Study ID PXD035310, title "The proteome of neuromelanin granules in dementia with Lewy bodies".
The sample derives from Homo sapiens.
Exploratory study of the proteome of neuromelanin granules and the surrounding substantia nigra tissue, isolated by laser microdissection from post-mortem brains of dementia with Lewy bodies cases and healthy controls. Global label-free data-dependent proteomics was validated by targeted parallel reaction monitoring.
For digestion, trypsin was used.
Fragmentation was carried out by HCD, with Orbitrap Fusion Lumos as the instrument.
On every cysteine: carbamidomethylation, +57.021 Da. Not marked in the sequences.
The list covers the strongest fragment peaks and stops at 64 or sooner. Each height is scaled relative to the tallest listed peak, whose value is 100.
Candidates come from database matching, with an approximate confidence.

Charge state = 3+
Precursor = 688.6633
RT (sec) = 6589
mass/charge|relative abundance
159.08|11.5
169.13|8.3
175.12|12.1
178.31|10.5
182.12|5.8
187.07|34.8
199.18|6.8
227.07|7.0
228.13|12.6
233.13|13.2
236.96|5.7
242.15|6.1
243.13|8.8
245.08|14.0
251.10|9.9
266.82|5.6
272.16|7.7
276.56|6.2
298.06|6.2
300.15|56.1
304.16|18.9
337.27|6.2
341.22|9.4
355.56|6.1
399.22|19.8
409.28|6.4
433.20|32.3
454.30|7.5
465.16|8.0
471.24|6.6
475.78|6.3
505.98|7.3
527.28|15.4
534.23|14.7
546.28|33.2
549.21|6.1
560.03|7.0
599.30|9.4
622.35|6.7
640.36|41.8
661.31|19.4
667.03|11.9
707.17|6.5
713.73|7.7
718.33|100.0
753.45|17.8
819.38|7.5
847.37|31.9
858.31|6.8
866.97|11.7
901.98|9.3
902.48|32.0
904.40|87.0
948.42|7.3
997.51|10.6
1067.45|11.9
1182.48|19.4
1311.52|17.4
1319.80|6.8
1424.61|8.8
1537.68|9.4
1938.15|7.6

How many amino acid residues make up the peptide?
The peptide has 18 residues.

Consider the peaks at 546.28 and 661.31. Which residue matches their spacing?
The distance between the peaks is 115.03, which fits the residue mass of aspartate (D), 115.03.

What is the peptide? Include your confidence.
DALVQLIEDYGEGDIEER
Assignment confidence: 0.99

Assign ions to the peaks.
159.08 → a2
175.12 → y1
187.07 → b2
227.07 → int(ED-H2O)
228.13 → int(VQ)
242.15 → int(QL)
243.13 → int(IE)
245.08 → int(ED)
272.16 → a3
300.15 → b3
304.16 → y2
341.22 → int(LVQ)
399.22 → b4
433.20 → y3
454.30 → int(LVQL)
465.16 → int(EDYG)
471.24 → int(LIED)
527.28 → b5
534.23 → y9++
546.28 → y4
622.35 → b6-H2O
640.36 → b6
661.31 → y5
718.33 → y6
753.45 → b7
847.37 → y7
904.40 → y8
997.51 → b9
1067.45 → y9
1182.48 → y10
1311.52 → y11
1424.61 → y12
1537.68 → y13

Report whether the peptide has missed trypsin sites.
The peptide contains none.